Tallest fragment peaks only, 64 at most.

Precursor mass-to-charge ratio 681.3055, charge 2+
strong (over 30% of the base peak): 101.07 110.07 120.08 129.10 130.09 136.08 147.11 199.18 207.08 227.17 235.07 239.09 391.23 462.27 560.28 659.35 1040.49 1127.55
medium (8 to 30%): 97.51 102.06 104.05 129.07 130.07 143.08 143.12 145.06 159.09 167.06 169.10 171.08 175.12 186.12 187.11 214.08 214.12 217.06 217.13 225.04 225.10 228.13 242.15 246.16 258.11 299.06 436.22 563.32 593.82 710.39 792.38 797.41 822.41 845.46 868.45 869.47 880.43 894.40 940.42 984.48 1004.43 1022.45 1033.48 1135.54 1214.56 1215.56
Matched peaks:
147.11: y(1)
391.23: y(3)
462.27: y(4)
563.32: y(5)
710.39: y(6)
797.41: y(7)
868.45: y(8)
1040.49: y(10)
1127.55: y(11)
1214.56: y(12)
235.07: b(2)
129.10: y(1)-H2O
130.09: y(1)-NH3
171.08: b(2)-CH4SO
217.06: b(2)-H2O
258.11: b(3)-CH4SO
1004.43: b(11)-CH4SO
207.08: a(2)
104.05: immonium M
120.08: immonium F
1215.56: y(12) M+1
Putative IDs: {"M[+15.9949]SSGDASFTAPFK": "99%"}
Mods: oxidation on M1
Calculated mass: 1360.5969 Da
Share of listed intensity explained: 41%
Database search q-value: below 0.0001
Neutral mass: 1360.596 Da

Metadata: Sample organism: Arabidopsis thaliana. Protease for the digest: trypsin. The instrument in this experiment was Q Exactive Plus.